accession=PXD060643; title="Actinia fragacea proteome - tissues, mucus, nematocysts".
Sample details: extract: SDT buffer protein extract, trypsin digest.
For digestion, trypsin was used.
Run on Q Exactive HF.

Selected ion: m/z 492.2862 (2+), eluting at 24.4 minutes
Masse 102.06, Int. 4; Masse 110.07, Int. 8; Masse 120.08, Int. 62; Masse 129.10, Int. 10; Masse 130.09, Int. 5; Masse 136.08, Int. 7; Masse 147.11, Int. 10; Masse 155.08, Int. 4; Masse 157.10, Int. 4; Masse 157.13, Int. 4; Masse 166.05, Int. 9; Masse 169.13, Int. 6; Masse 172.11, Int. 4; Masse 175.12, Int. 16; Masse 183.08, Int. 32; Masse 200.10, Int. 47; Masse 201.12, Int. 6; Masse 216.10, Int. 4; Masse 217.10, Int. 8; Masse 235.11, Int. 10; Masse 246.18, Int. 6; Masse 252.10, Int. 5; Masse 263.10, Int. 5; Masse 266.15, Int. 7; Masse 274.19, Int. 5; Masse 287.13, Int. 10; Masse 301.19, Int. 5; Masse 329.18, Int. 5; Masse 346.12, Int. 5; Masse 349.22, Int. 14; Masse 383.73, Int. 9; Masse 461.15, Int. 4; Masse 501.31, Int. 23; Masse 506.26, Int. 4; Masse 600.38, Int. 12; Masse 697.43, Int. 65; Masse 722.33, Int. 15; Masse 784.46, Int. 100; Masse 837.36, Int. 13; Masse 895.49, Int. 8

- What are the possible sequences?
  AQSPVNIVR (secure, 99%)

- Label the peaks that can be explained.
  172.11 [a2], 175.12 [y1], 183.08 [b2-NH3], 200.10 [b2], 216.10 [int. QS], 274.19 [y2], 287.13 [b3], 349.22 [y6++], 383.73 [y7-H2O++], 501.31 [y4], 600.38 [y5], 697.43 [y6], 784.46 [y7], 895.49 [y8-NH3]